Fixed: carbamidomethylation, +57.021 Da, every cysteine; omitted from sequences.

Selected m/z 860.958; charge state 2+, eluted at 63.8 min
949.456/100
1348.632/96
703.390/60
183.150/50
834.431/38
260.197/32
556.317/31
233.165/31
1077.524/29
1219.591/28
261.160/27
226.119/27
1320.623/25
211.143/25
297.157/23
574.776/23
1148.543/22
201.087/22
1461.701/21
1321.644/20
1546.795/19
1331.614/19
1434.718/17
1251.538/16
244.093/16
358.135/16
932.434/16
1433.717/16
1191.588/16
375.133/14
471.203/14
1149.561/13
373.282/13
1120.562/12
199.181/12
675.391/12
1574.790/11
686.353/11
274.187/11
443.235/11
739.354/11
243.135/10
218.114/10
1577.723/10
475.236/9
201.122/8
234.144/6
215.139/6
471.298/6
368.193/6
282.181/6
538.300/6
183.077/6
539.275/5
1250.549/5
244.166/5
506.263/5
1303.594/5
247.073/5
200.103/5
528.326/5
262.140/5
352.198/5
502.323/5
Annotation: 260.197 y2+; 373.282 y3+; 502.323 y4+; 443.235 b4+; 556.317 b5+; 703.390 b6+; 834.431 b7+; 949.456 b8+; 475.236 b8++; 1077.524 b9+; 1148.543 b10+; 574.776 b10++; 1219.591 b11+; 1348.632 b12+; 1461.701 b13+; 1574.790 b14+; 1546.795 y14-H2O+; 686.353 b6-NH3+; 932.434 b8-NH3+; 1331.614 b12-NH3+; 528.326 a5+; 675.391 a6+; 1120.562 a10+; 1191.588 a11+; 1433.717 a13+; 183.077 int(AE-H2O); 200.103 int(QA); 201.087 int(AE); 215.139 int(EL-CO); 233.165 int(LF-CO); 243.135 int(EL); 244.093 int(DQ); 247.073 int(MD); 261.160 int(LF); 375.133 int(MDQ); 1434.718 a13+ iso1
Top hit: RATNLFMDQAAELLK
Posterior probability: 99%
Modified residues: none
Molecular formula: C75H125N21O23S
Monoisotopic mass: 1719.8978 Da
Matched intensity: 70%
Cleavages seen: 11 of 14
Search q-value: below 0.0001
From protein: RNA helicase (LMXM_05_0140, E9AKB8)
Protein positions: 491-505
Species: Leishmania mexicana

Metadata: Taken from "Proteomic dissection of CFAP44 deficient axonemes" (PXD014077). The sample was prepared from Leishmania mexicana MHOM/GT/2001/U1103. Sample conditions: strain: MHOM/GT/2001/U1103 Cas9 T7; material: flagellar skeletons (axonemes) of promastigotes; genotype: parental (Cas9 T7); extract: detergent- and salt-insoluble flagellar skeleton fraction. Digestion: trypsin. Acquisition: HCD on Q Exactive.